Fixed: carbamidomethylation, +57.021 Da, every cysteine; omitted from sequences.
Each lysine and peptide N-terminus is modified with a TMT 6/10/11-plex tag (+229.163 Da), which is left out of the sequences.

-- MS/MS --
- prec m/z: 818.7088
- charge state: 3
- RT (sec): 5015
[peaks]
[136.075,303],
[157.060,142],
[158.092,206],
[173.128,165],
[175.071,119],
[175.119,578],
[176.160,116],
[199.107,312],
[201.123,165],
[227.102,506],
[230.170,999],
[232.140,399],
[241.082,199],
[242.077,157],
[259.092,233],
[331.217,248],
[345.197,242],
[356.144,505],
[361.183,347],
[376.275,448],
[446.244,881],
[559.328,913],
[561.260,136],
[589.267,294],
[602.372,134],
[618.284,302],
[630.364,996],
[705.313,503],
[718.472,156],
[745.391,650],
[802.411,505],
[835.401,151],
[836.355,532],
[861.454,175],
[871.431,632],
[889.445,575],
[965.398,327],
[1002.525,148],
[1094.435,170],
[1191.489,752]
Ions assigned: 175.119 is y1, 232.140 is y2, 361.183 is y3, 561.260 is y5, 618.284 is y6, 705.313 is y7, 836.355 is y8, 965.398 is y9, 1094.435 is y10, 1191.489 is y11, 331.217 is b1, 446.244 is b2, 559.328 is b3, 630.364 is b4, 745.391 is b5, 802.411 is b6, 889.445 is b7, 1002.525 is b8, 158.092 is y1-NH3, 871.431 is b7-H2O, 602.372 is a4, 861.454 is a7, 157.060 is SS-H2O internal, 173.128 is SL-CO internal, 175.071 is SS internal, 199.107 is PE-CO internal, 201.123 is SL internal, 227.102 is PE internal, 241.082 is EE-H2O internal, 259.092 is EE internal, 356.144 is PEE internal, 230.170 is whole tag
Best match: TDLAN[Deamidated]GSLSSSPEEMSGAEEGR
Posterior probability: 0.99
Mass error: -0.9 ppm; Share of listed intensity explained: 88%; Bond coverage: 18 of 21; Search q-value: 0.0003; Taxon: Homo sapiens; Observed mass: 2453.105 Da; Stretches of unproven order: A18-E19

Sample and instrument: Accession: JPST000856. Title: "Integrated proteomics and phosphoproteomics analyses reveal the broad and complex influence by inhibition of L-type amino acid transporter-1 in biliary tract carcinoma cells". The biological material was derived from Homo sapiens. Experimental condition: strain: KKU-213; material: biliary tract cancer cells; extract: whole proteome. Proteolysis: trypsin. Measurements were performed with Q Exactive as the instrument.